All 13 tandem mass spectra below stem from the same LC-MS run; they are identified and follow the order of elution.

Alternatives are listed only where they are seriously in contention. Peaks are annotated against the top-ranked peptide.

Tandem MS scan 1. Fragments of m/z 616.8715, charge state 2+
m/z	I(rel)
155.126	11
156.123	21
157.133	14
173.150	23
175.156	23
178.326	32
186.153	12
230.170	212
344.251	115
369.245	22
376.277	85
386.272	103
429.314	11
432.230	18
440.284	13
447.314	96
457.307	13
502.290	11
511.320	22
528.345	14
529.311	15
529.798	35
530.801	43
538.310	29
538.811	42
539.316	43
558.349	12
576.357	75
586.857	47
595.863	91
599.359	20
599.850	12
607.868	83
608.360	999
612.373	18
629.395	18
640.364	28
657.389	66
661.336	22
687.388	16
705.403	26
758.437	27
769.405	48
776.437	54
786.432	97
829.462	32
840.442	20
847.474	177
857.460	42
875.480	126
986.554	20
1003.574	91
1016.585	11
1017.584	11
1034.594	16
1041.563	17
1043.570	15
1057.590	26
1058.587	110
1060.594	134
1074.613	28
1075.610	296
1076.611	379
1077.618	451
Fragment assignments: y1 +K[+229.1629] at 376.277 | y2 +A at 447.314 | y3 +E at 576.357 | y4 +E at 705.403 | y5 +A at 776.437 | y6 +A at 847.474 | b1 +[+229.1629]-R at 386.272 | b2 +A at 457.307 | b3 +A at 528.345 | b4 +E at 657.389 | b5 +E at 786.432 | y3-18 at 558.349 | y4-18 at 687.388 | y6-18 at 829.462 | b2-17 at 440.284 | b3-17 at 511.320 | b4-17 at 640.364 | b5-17 at 769.405 | b6-17 at 840.442 | a2 at 429.314 | a4 at 629.395 | a5 at 758.437 | prec-18^2 at 607.868 | prec-17^2 at 608.360 | cleaved tag at 230.170
Assignment: [+229.1629]-RAAEEAK[+229.1629]
Reliability: 99%
Modifications: a TMT 6/10/11-plex tag on the N-terminus and a TMT 6/10/11-plex tag on K7 | Calculated mass: 1231.7290 Da | Bonds covered: 6 of 6 | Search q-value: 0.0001 | Protein's organism: Homo sapiens | Stretches of unproven order: none

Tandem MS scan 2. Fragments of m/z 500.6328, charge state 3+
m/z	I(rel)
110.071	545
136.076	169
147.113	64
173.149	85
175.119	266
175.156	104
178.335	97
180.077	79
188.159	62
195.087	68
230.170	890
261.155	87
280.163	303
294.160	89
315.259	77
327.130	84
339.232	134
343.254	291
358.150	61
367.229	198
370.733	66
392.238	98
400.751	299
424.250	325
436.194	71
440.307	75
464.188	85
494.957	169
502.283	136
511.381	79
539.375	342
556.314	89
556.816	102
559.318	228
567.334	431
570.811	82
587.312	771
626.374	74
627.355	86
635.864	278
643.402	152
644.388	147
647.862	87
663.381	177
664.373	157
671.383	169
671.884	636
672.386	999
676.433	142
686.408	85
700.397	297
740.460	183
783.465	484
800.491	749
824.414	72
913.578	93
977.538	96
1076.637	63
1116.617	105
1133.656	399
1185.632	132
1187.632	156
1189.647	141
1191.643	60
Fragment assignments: y1 +R at 175.119 | y5 at 800.491 | y5^2 at 400.751 | y6 +I at 913.578 | y7 +Y at 1076.637 | y8 +G at 1133.656 | y8^2 at 567.334 | b1 +[+229.1629]-H at 367.229 | b2 +G at 424.250 | b3 +Y at 587.312 | b3^2 at 294.160 | b4 +I at 700.397 | b8^2 at 663.381 | y4-17 at 686.408 | y5-17 at 783.465 | y5-17^2 at 392.238 | a1 at 339.232 | a3 at 559.318 | prec-17^3 at 494.957 | immonium H at 110.071 | immonium Y at 136.076 | cleaved tag at 230.170
Assignment: [+229.1629]-HGYIPGK[+229.1629]NR
Reliability: 99%
Modifications: a TMT 6/10/11-plex tag on the N-terminus and a TMT 6/10/11-plex tag on K7 | Calculated mass: 1498.8774 Da | Bonds covered: 5 of 8 | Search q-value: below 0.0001 | Protein's organism: Homo sapiens | Stretches of unproven order: P5-N8

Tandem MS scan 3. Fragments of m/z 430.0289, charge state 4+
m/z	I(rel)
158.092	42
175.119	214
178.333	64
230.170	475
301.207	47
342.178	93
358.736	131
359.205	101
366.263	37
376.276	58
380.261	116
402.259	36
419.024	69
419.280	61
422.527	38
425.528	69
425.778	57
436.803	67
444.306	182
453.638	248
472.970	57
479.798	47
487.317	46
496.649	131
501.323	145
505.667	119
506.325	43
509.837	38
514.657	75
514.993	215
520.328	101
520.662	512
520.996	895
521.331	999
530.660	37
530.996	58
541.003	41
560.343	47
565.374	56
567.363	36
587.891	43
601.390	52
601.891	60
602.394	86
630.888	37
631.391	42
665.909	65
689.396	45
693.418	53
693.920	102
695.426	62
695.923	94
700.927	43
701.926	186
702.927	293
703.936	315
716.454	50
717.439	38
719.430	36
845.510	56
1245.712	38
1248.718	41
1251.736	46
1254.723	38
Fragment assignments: y1 +R at 175.119 | y3 +PS at 359.205 | y4 +K[+229.1629] at 716.454 | y4^2 at 358.736 | y5 +E at 845.510 | y6^2 +L at 479.798 | y8^3 +TK[+229.1629] at 472.970 | b1 +[+229.1629]-A at 301.207 | b2 +T at 402.259 | b3^2 +K[+229.1629] at 380.261 | b4^2 +L at 436.803 | b5^2 +E at 501.323 | b6^3 +K[+229.1629] at 453.638 | b8^3 +PS at 514.993 | y1-17 at 158.092 | y3-17 at 342.178 | prec-18^4 at 425.528 | prec-17^4 at 425.778 | cleaved tag at 230.170
Assignment: [+229.1629]-ATK[+229.1629]LEK[+229.1629]PSR
Reliability: 99%
Modifications: a TMT 6/10/11-plex tag on the N-terminus, a TMT 6/10/11-plex tag on K3 and a TMT 6/10/11-plex tag on K6 | Calculated mass: 1716.0866 Da | Bonds covered: 7 of 8 | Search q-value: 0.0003 | Protein's organism: Homo sapiens | Stretches of unproven order: P7-S8

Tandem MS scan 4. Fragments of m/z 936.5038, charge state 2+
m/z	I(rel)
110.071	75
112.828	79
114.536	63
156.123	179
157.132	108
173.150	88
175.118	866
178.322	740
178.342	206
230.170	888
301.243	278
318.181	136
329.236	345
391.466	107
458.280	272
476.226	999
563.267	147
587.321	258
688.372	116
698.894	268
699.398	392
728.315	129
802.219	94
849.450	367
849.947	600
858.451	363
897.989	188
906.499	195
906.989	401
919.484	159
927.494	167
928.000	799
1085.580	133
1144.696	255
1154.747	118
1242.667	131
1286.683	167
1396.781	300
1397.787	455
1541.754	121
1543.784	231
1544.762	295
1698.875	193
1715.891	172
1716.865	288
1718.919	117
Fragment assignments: y1 +R at 175.118 | y3 +WD at 476.226 | y5 +HD at 728.315 | y6 +K[+229.1629] at 1085.580 | y10 at 1543.784 | b1 +[+229.1629]-V at 329.236 | b2 +E at 458.280 | b3 +E at 587.321 | b4 +T at 688.372 | b6 +VK[+229.1629] at 1144.696 | b8 +HD at 1396.781 | b8^2 at 698.894 | b10^2 +WD at 849.450 | a1 at 301.243 | prec-18^2 at 927.494 | prec-17^2 at 928.000 | immonium H at 110.071 | cleaved tag at 230.170 | b8^2 isotope at 699.398 | b10^2 isotope at 849.947 | b8 isotope at 1397.787
Assignment: [+229.1629]-VEETVK[+229.1629]HDWDR
Reliability: 99%
Modifications: a TMT 6/10/11-plex tag on the N-terminus and a TMT 6/10/11-plex tag on K6 | Calculated mass: 1870.9943 Da | Bonds covered: 8 of 10 | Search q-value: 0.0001 | Protein's organism: Homo sapiens | Stretches of unproven order: H7-D8, W9-D10

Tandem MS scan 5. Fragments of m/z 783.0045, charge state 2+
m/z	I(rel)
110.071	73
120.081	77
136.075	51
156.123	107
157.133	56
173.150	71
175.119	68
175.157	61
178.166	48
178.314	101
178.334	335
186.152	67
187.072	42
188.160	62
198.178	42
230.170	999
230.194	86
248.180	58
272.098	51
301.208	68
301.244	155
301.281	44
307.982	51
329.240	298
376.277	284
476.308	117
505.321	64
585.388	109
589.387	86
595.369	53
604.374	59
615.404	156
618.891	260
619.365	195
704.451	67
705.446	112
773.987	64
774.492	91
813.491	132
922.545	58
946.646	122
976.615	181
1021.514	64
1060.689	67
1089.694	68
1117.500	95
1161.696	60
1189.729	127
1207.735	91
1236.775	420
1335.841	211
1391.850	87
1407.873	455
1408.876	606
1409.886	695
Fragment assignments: y1 +K[+229.1629] at 376.277 | y2 +E at 505.321 | y3 +N at 619.365 | y4 +K[+229.1629] at 976.615 | y5 +L at 1089.694 | y6 +F at 1236.775 | y6^2 at 618.891 | b1 +[+229.1629]-V at 329.240 | b2 +F at 476.308 | b3 +L at 589.387 | b4 +K[+229.1629] at 946.646 | b5 +N at 1060.689 | b6 +E at 1189.729 | b6^2 at 595.369 | a1 at 301.244 | prec-18^2 at 773.987 | prec-17^2 at 774.492 | int(LK[+229.1629]N) at 585.388 | immonium F at 120.081 | cleaved tag at 230.170
Assignment: [+229.1629]-VFLK[+229.1629]NEK[+229.1629]
Reliability: 99%
Modifications: a TMT 6/10/11-plex tag on the N-terminus, a TMT 6/10/11-plex tag on K4 and a TMT 6/10/11-plex tag on K7 | Calculated mass: 1563.9957 Da | Bonds covered: 6 of 6 | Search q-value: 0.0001 | Protein's organism: Homo sapiens | Stretches of unproven order: none

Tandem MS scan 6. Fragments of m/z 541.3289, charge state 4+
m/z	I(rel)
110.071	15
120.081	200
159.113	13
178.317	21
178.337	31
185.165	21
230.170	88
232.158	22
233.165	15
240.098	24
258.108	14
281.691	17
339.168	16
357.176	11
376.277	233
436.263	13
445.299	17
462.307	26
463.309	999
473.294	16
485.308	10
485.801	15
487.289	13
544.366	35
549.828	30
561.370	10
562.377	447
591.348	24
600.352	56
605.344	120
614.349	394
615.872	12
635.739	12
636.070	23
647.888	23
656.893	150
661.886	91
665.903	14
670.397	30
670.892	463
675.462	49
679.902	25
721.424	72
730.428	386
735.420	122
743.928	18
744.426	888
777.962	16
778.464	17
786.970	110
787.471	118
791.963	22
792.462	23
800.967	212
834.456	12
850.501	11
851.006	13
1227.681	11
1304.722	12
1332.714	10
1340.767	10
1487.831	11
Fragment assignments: y1 +K[+229.1629] at 376.277 | y2 +S at 463.309 | y2^2 at 232.158 | y3 +V at 562.377 | y3^2 at 281.691 | y4 +L at 675.462 | b11 at 1487.831 | b11^2 at 744.426 | b12^2 +L at 800.967 | b13^2 +V at 850.501 | y2-18 at 445.299 | y3-18 at 544.366 | b6-17^2 at 485.308 | b11-18^2 at 735.420 | b12-18^2 at 791.963 | b12-17^2 at 792.462 | immonium F at 120.081 | cleaved tag at 230.170 | b13^2 isotope at 851.006
Assignment: [+229.1629]-QRVLLFTDDVALVSK[+229.1629]
Reliability: 90%
Modifications: a TMT 6/10/11-plex tag on the N-terminus and a TMT 6/10/11-plex tag on K15 | Calculated mass: 2161.2876 Da | Bonds covered: 4 of 14 | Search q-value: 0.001 | Protein's organism: Homo sapiens | Stretches of unproven order: Q1-A11

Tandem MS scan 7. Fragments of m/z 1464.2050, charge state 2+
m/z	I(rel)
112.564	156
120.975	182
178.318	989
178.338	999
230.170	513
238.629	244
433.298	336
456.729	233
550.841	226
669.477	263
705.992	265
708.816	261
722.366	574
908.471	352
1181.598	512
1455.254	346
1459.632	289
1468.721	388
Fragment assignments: y2 +GK[+229.1629] at 433.298 | y4 +C[+57.0215]E at 722.366 | y6 +SV at 908.471 | y8 +LC[+57.0215] at 1181.598 | b8 at 1468.721 | cleaved tag at 230.170
Assignment: [+229.1629]-YK[+229.1629]C[+57.0215]SVC[+57.0215]PDYDLC[+57.0215]SVC[+57.0215]EGK[+229.1629]
Reliability: 90%
Modifications: a TMT 6/10/11-plex tag on the N-terminus, a TMT 6/10/11-plex tag on K2, carbamidomethylation on C3, carbamidomethylation on C6, carbamidomethylation on C12, carbamidomethylation on C15 and a TMT 6/10/11-plex tag on K18 | Calculated mass: 2926.3942 Da | Bonds covered: 5 of 17 | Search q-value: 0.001 | Protein's organism: Homo sapiens | Stretches of unproven order: Y1-D8, Y9-D10, L11-C12, S13-V14, C15-E16, G17-K18

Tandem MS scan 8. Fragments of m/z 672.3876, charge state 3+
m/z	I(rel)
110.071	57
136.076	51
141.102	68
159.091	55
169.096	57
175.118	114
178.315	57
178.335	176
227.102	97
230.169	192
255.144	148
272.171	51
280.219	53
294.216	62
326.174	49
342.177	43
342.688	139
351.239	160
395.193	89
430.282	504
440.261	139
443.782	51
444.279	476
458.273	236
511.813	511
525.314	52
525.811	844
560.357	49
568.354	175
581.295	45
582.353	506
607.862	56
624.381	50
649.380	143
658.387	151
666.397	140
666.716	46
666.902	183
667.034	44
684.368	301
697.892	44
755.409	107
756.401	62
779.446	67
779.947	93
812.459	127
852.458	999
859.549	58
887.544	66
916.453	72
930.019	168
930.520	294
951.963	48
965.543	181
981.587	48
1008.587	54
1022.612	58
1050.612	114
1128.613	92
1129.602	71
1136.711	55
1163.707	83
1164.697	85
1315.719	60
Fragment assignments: y1 +R at 175.118 | y2 +P at 272.171 | y4 +VS at 458.273 | y6 +PE at 684.368 | y6^2 at 342.688 | y7 +A at 755.409 | y8 +P at 852.458 | y9 +L at 965.543 | y10 +Y at 1128.613 | b1^2 +[+229.1629]-K[+229.1629] at 294.216 | b2^2 +N at 351.239 | b3 +W at 887.544 | b3^2 at 444.279 | b4 +Y at 1050.612 | b4^2 at 525.811 | b5 +L at 1163.707 | b5^2 at 582.353 | b7^2 +PA at 666.397 | b9^2 +PE at 779.446 | y2-17 at 255.144 | y3-17 at 342.177 | y4-18 at 440.261 | a3 at 859.549 | a4 at 1022.612 | prec-17^3 at 666.716 | int(PA-28) at 141.102 | int(PA) at 169.096 | int(PE) at 227.102 | int(PEV) at 326.174 | int(PAPE) at 395.193 | int(PAPEVS) at 581.295 | immonium Y at 136.076 | immonium W at 159.091 | cleaved tag at 230.169 | b7^2 isotope at 666.902 | b9^2 isotope at 779.947
Assignment: [+229.1629]-K[+229.1629]NWYLPAPEVSPR
Reliability: 99%
Modifications: a TMT 6/10/11-plex tag on the N-terminus and a TMT 6/10/11-plex tag on K1 | Calculated mass: 2014.1406 Da | Bonds covered: 10 of 12 | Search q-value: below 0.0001 | Protein's organism: Homo sapiens | Stretches of unproven order: P8-E9, V10-S11

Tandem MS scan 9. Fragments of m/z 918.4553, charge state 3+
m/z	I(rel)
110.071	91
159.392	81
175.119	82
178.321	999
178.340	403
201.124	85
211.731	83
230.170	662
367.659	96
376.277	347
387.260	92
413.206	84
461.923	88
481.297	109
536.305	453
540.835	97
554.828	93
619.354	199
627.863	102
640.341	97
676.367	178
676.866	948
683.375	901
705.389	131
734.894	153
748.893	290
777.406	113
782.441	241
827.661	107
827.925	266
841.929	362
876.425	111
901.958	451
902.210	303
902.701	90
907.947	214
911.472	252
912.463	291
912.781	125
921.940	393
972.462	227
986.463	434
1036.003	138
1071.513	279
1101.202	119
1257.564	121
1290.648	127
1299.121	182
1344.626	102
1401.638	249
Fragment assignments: y1 +K[+229.1629] at 376.277 | y2 +C[+57.0215] at 536.305 | y3 +F at 683.375 | y4 +V at 782.441 | y5 +E at 911.472 | y6 +C[+57.0215] at 1071.513 | y8 +GE at 1257.564 | y9 +S at 1344.626 | y10 +G at 1401.638 | b2^2 +[+229.1629]-WK[+229.1629] at 387.260 | b4^2 +TS at 481.297 | b5^2 +F at 554.828 | b6^2 +E at 619.354 | b7^2 +D at 676.866 | b8^2 +G at 705.389 | b9^2 +S at 748.893 | b10^2 +G at 777.406 | b11^2 +E at 841.929 | b12^2 +C[+57.0215] at 921.940 | b13^2 +E at 986.463 | b14^2 +V at 1036.003 | prec-18^3 at 912.463 | prec-17^3 at 912.781 | cleaved tag at 230.170
Assignment: [+229.1629]-WK[+229.1629]TSFEDGSGEC[+57.0215]EVFC[+57.0215]K[+229.1629]
Reliability: 95%
Modifications: a TMT 6/10/11-plex tag on the N-terminus, a TMT 6/10/11-plex tag on K2, carbamidomethylation on C12, carbamidomethylation on C16 and a TMT 6/10/11-plex tag on K17 | Calculated mass: 2752.3445 Da | Bonds covered: 14 of 16 | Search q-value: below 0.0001 | Protein's organism: Homo sapiens | Stretches of unproven order: W1-K2, T3-S4

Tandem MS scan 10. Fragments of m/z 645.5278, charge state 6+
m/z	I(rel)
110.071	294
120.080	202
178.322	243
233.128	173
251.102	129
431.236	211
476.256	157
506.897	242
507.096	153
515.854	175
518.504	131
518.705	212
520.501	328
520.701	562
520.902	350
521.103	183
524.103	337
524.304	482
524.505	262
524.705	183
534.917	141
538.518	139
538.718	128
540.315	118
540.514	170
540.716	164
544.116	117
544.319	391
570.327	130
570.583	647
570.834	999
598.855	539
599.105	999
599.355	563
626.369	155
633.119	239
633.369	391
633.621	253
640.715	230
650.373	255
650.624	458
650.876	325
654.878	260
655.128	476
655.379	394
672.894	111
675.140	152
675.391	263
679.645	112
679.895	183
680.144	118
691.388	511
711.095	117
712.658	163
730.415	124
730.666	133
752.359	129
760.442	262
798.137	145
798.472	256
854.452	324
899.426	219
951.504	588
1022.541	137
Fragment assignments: y3 +QQR at 431.236 | y4 +L at 544.319 | y5 +F at 691.388 | y6 +Y at 854.452 | y7 +P at 951.504 | y7^2 at 476.256 | y8 +A at 1022.541 | b14^3 at 760.442 | b15^3 +L at 798.137 | immonium H at 110.071 | immonium F at 120.080 | b15^3 isotope at 798.472
Assignment: [+229.1629]-K[+229.1629]EPAWRPSGIPEK[+229.1629]DLHSVMAPYFLQQR
Reliability: 90%
Modifications: a TMT 6/10/11-plex tag on the N-terminus, a TMT 6/10/11-plex tag on K1 and a TMT 6/10/11-plex tag on K13 | Calculated mass: 3867.1227 Da | Bonds covered: 8 of 26 | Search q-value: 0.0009 | Protein's organism: Homo sapiens | Stretches of unproven order: K1-D14, H16-M19, Q25-R27

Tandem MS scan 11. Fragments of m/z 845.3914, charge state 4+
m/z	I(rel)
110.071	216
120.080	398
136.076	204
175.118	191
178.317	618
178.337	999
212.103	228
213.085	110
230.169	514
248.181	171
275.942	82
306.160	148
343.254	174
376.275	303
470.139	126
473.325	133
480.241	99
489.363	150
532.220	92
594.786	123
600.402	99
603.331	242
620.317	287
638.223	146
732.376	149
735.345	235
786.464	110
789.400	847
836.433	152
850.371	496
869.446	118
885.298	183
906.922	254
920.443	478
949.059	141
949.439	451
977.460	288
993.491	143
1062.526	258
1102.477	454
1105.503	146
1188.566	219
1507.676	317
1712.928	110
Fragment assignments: y1 +R at 175.118 | y2 +M at 306.160 | y5 +NTV at 620.317 | y6 +D at 735.345 | y7 +D at 850.371 | y8 +V at 949.439 | y9 +L at 1062.526 | y13 at 1507.676 | y16^2 +PAH at 906.922 | b1 +[+229.1629]-I at 343.254 | b3 +ME at 603.331 | b4 +E at 732.376 | b5 +G at 789.400 | b6 +M at 920.443 | b7 +G at 977.460 | b18^2 at 1102.477 | b9-18 at 1188.566 | immonium H at 110.071 | cleaved tag at 230.169
Assignment: [+229.1629]-IMEEGMGQTISC[+57.0215]PAHGC[+57.0215]DILVDDNTVMR
Reliability: 99%
Modifications: a TMT 6/10/11-plex tag on the N-terminus, carbamidomethylation on C12 and carbamidomethylation on C17 | Calculated mass: 3377.5385 Da | Bonds covered: 16 of 27 | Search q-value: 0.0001 | Protein's organism: Homo sapiens | Stretches of unproven order: M2-E3, Q8-C12, P13-H15, G16-D18, N24-V26

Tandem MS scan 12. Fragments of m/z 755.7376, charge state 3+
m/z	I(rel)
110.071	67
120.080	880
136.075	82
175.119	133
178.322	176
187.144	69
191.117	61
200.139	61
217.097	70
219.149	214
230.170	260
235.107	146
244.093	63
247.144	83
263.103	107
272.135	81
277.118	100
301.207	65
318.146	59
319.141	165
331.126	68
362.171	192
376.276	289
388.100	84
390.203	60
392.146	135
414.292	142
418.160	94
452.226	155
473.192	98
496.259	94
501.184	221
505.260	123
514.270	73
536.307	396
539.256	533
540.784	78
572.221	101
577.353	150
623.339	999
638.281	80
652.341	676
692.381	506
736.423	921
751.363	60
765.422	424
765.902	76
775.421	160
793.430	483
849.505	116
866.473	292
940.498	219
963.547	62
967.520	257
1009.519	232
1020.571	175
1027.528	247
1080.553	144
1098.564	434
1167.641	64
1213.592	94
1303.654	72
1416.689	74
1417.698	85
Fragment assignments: y1 +K[+229.1629] at 376.276 | y2 +C[+57.0215] at 536.307 | y3 +S at 623.339 | y4 +L at 736.423 | y5 +I at 849.505 | y6 +N at 963.547 | y7 +G at 1020.571 | y8 +F at 1167.641 | b1 +[+229.1629]-A at 301.207 | b2 +L at 414.292 | b3 +Y at 577.353 | b4 +D at 692.381 | b5 +T at 793.430 | b6 +F at 940.498 | b7 +S at 1027.528 | b8 +A at 1098.564 | b11 +FGN at 1416.689 | b5-18 at 775.421 | b7-18 at 1009.519 | b8-18 at 1080.553 | int(FS-18) at 217.097 | int(FS) at 235.107 | int(FGN) at 319.141 | immonium F at 120.080 | immonium Y at 136.075 | cleaved tag at 230.170 | b11 isotope at 1417.698
Assignment: [+229.1629]-ALYDTFSAFGNILSC[+57.0215]K[+229.1629]
Reliability: 99%
Modifications: a TMT 6/10/11-plex tag on the N-terminus, carbamidomethylation on C15 and a TMT 6/10/11-plex tag on K16 | Calculated mass: 2264.1917 Da | Bonds covered: 15 of 15 | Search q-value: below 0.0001 | Stretches of unproven order: none

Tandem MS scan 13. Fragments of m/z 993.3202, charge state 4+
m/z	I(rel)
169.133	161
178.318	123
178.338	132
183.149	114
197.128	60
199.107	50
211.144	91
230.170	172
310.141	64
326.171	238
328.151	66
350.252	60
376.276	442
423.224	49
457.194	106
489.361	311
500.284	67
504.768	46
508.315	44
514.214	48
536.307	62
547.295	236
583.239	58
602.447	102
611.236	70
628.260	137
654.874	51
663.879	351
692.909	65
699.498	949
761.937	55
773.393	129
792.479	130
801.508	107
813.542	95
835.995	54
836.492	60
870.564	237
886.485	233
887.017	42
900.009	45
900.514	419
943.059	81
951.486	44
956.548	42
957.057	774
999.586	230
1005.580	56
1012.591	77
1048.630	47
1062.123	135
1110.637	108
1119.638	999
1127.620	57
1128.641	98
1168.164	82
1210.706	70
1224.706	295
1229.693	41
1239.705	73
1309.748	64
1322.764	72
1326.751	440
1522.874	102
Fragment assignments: y1 +K[+229.1629] at 376.276 | y2 +L at 489.361 | y3 +L at 602.447 | y4 +P at 699.498 | y4^2 at 350.252 | y5 +N at 813.542 | y6 +G at 870.564 | y8 +EE at 1128.641 | y9 +T at 1229.693 | y10 +P at 1326.751 | y10^2 at 663.879 | y12 +PV at 1522.874 | y12^2 at 761.937 | b3 +[+229.1629]-STE at 547.295 | b5 +PE at 773.393 | b8 +LIQ at 1127.620 | b10^2 +VK[+229.1629] at 792.479 | b11^2 +S at 835.995 | b12^2 +E at 900.514 | b13^2 +L at 957.057 | b14^2 +P at 1005.580 | b15^2 +L at 1062.123 | b16^2 +D at 1119.638 | b17^2 +P at 1168.164 | b18^2 +L at 1224.706 | b20^2 +PV at 1322.764 | y8-18 at 1110.637 | y10-18^2 at 654.874 | int(PV-28) at 169.133 | int(LP-28) at 183.149 | int(PV) at 197.128 | int(PT) at 199.107 | int(LP) at 211.144 | int(TEP-18) at 310.141 | int(PLD) at 326.171 | int(TEP) at 328.151 | int(PLDP) at 423.224 | int(TEPE) at 457.194 | int(PTEEG) at 514.214 | int(PLDPL) at 536.307 | int(PTEEGN) at 628.260 | cleaved tag at 230.170 | b11^2 isotope at 836.492
Assignment: [+229.1629]-STEPELIQVK[+229.1629]SELPLDPLPVPTEEGNPLLK[+229.1629]
Reliability: 99%
Modifications: a TMT 6/10/11-plex tag on the N-terminus, a TMT 6/10/11-plex tag on K10 and a TMT 6/10/11-plex tag on K30 | Calculated mass: 3969.2534 Da | Bonds covered: 21 of 29 | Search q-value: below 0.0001 | Protein's organism: Homo sapiens | Stretches of unproven order: S1-E3, P4-E5, L6-Q8, V9-K10, P19-V20

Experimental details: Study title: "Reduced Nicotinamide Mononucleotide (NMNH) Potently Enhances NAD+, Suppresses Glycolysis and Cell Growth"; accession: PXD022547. Organism: Homo sapiens. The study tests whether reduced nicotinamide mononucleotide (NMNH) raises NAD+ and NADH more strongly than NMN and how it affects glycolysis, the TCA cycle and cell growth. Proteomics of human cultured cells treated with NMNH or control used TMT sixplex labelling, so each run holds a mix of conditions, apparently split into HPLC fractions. Proteins extracted in 8 M urea, reduced, alkylated, trypsin digested 14 h, TMT sixplex labelled, pooled, desalted, HPLC fractionated; nano-LC-MS/MS on Orbitrap Fusion Lumos in data-dependent acquisition. Sample details: material: cultured cells. Enzyme: trypsin. Peptides were fragmented with HCD and the spectra were recorded on Orbitrap Fusion Lumos.